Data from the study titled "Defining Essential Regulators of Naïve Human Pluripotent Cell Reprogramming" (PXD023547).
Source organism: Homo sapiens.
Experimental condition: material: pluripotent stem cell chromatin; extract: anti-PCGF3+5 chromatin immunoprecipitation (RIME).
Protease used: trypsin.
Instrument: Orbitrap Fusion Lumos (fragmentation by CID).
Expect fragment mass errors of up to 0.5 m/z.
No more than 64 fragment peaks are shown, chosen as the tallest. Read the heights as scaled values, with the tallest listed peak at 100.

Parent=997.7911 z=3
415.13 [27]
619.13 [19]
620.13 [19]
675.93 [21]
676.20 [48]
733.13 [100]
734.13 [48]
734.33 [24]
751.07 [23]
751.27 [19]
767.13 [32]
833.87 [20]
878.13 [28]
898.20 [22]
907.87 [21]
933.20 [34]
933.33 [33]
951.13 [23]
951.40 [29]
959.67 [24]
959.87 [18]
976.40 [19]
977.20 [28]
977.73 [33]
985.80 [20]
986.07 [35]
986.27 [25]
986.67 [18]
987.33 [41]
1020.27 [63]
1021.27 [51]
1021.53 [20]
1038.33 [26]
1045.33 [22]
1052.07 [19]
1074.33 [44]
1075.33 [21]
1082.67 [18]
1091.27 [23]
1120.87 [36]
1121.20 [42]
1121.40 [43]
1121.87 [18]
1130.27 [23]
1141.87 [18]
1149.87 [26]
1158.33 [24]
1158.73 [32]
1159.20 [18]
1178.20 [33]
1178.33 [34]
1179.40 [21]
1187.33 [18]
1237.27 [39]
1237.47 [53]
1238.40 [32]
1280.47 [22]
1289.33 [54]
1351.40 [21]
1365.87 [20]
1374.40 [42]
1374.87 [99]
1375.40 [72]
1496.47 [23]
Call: [+304.2071]-GGGGSFGYSYGGGSGGGFSASSLGGGFGGGS[-18.0106]R
Conf.: 15%
Other candidates: [+304.2071]-GGGGSFGYSYGGGSGGGFSAS[-18.0106]SLGGGFGGGSR - 15%
The fragments leave the site open.
Precursor neutral mass: 2990.351 Da
Matched peaks (first sequence):
- 415.13: y5
- 619.13: y7
- 676.20: y8
- 733.13: y9
- 933.20: y11
- 1020.27: y12
- 1091.27: y13
- 1178.33: y14
- 1496.47: y18
- 878.13: y22 2+
- 959.67: y23 2+
- 767.13: b6
- 987.33: b8
- 1074.33: b9
- 1237.47: b10
- 1351.40: b12
- 833.87: b17 2+
- 986.07: b20 2+
- 1130.27: b23 2+
- 1158.73: b24 2+
- 1187.33: b25 2+
- 1289.33: b27 2+
- 1374.87: b30 2+
- 898.20: b18-H2O 2+
- 977.20: b20-H2O 2+
- 1120.87: b23-H2O 2+
- 734.13: y9 isotope
- 1021.27: y12 isotope
- 1075.33: b9 isotope
- 1179.40: y14 isotope
- 1238.40: b10 isotope